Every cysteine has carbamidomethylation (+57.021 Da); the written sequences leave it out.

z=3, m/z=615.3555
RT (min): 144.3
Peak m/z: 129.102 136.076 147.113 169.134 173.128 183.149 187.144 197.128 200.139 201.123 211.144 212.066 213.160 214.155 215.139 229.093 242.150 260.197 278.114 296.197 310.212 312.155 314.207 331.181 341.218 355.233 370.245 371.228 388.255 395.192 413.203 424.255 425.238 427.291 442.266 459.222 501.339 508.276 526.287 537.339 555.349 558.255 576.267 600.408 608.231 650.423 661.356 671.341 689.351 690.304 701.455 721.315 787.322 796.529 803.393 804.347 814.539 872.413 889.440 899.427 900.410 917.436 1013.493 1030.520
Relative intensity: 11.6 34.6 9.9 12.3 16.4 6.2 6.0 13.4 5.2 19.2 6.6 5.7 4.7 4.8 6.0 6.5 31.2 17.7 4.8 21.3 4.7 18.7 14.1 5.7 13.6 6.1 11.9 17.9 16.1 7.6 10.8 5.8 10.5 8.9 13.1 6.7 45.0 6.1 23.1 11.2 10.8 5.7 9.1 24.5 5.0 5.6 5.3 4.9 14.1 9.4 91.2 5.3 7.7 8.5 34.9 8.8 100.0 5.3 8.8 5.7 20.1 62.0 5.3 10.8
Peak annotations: 147.11 (y_1 +K); 260.20 (y_2 +L); 388.26 (y_3 +Q); 501.34 (y_4 +L); 600.41 (y_5 +V); 701.46 (y_6 +T); 814.54 (y_7 +L); 211.14 (b_2 +IP); 310.21 (b_3 +V); 425.24 (b_4 +D); 526.29 (b_5 +T); 689.35 (b_6 +Y); 803.39 (b_7 +N); 917.44 (b_8 +N); 1030.52 (b_9 +I); 129.10 (y_1-H2O); 370.25 (y_3-H2O); 371.23 (y_3-NH3); 796.53 (y_7-H2O); 508.28 (b_5-H2O); 671.34 (b_6-H2O); 899.43 (b_8-H2O); 900.41 (b_8-NH3); 1013.49 (b_9-NH3); 183.15 (a_2); 661.36 (a_6); 889.44 (a_8); 169.13 (int(PV-CO)); 173.13 (int(TV-CO)); 187.14 (int(LT-CO)); 197.13 (int(PV)); 201.12 (int(TV)); 213.16 (int(VL)); 214.16 (int(LQ-CO)); 215.14 (int(LT)); 229.09 (int(NN)); 242.15 (int(LQ)); 278.11 (int(YN)); 296.20 (int(LTV-H2O)); 312.16 (int(PVD)); 314.21 (int(LTV)); 341.22 (int(NIL)); 355.23 (int(LQL)); 413.20 (int(PVDT)); 427.29 (int(ILTV)); 442.27 (int(NILT)); 576.27 (int(PVDTY)); 136.08 (imm. Y)
Proposed peptides:
- IPVDTYNNILTVLQLK, 95%
Calculated monoisotopic mass: 1843.0455 Da; Matched intensity: 88%; Bond coverage: 14 of 15; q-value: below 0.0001; Source protein: Vacuolar protein sorting-associated protein 35 (vps35, A0A8P4KKY5); Position in protein: 406-421; Organism: Dicentrarchus labrax; Precursor neutral mass: 1843.045 Da; Stretches of unproven order: I1-P2

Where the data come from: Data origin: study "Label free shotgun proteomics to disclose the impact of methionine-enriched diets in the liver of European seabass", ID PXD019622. The material is from Dicentrarchus labrax. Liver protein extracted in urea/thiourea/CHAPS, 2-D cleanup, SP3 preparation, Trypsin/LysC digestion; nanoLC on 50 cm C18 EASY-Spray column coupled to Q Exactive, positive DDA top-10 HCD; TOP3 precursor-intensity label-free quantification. Conditions of this sample: material: liver; time: 85 days of feeding. Protease for the digest: trypsin. Spectra from Q Exactive.